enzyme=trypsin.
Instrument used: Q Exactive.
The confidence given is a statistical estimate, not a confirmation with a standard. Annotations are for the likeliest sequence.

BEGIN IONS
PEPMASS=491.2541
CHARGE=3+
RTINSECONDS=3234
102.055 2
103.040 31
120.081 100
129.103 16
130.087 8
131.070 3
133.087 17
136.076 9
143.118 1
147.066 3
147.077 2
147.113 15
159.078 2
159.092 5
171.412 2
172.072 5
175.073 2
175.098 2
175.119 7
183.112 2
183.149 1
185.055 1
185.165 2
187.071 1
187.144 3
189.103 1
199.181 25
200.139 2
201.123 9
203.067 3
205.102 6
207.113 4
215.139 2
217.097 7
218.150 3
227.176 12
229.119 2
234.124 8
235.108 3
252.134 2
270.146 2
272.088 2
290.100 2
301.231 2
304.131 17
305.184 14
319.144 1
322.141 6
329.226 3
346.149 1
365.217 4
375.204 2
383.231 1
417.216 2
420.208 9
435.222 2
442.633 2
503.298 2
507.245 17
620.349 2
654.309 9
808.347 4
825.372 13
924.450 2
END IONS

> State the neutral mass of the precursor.
A neutral mass of 1470.740 Da follows from (m/z − 1.00728) × 3.

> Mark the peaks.
147.113 = y1; 218.150 = y2; 305.184 = y3; 420.208 = y4; 507.245 = y5; 654.309 = y6; 825.372 = y8; 924.450 = y9; 227.176 = b2; 129.103 = y1-H2O; 130.087 = y1-NH3; 200.139 = y2-H2O; 201.123 = y2-NH3; 319.144 = y6-NH3++; 808.347 = y8-NH3; 383.231 = b4-H2O; 199.181 = a2; 147.077 = SS-CO internal; 159.078 = SA internal; 172.072 = GN internal; 175.073 = SS internal; 185.055 = SD-H2O internal; 203.067 = SD internal; 207.113 = SF-CO internal; 217.097 = SF-H2O internal; 235.108 = SF internal; 272.088 = SDS-H2O internal; 290.100 = SDS internal; 304.131 = SSF-H2O internal; 322.141 = SSF internal; 435.222 = ISSF internal; 120.081 = F immonium

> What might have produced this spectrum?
{"IISSFVGNFSDSAK": "99%"}

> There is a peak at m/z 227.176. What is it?
Ion: b2. m/z: 227.176. Corresponds to the first 2 residues (II), charge 1+.